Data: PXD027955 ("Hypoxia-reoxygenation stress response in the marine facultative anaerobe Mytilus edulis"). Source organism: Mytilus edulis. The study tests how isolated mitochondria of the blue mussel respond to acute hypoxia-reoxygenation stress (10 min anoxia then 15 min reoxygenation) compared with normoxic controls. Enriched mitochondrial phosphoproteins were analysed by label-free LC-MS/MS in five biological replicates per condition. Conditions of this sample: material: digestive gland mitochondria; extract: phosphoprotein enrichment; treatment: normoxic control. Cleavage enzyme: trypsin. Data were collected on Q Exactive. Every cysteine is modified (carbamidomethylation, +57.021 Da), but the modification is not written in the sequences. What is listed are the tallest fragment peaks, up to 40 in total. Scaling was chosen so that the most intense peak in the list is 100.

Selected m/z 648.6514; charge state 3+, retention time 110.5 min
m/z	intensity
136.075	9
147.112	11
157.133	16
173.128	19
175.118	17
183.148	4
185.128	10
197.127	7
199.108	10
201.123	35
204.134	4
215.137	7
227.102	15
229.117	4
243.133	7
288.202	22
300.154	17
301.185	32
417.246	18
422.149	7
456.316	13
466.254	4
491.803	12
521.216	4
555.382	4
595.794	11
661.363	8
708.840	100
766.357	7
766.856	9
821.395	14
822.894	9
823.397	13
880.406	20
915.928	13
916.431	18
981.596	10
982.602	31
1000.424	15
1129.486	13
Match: LADLDPEMEREIDELR, 99%
PTMs: none; Elemental formula: C81H134N22O31S; Backbone bonds with an ion: 9 of 15; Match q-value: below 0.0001; Protein: STK3 (MEDL_51268, A0A8S3UD86); Protein positions: 231-246; Organism: Mytilus edulis; Precursor neutral mass: 1942.932 Da; Order not fixed by the main ion series: P6-E7, M8-D13
Interpreted peaks:
708.84	y11²⁺
201.12	internal DL-CO
288.20	y2
880.41	y14²⁺
916.43	y15²⁺ M+1
417.25	y3
175.12	y1
300.15	b3
157.13	a2
227.10	internal PE
915.93	y15²⁺
823.40	y13²⁺ M+1
595.79	y9²⁺
185.13	b2
199.11	internal PE-CO
822.89	y13²⁺
766.86	y12²⁺ M+1
215.14	internal EI-CO
243.13	internal EI
766.36	y12²⁺
229.12	internal DL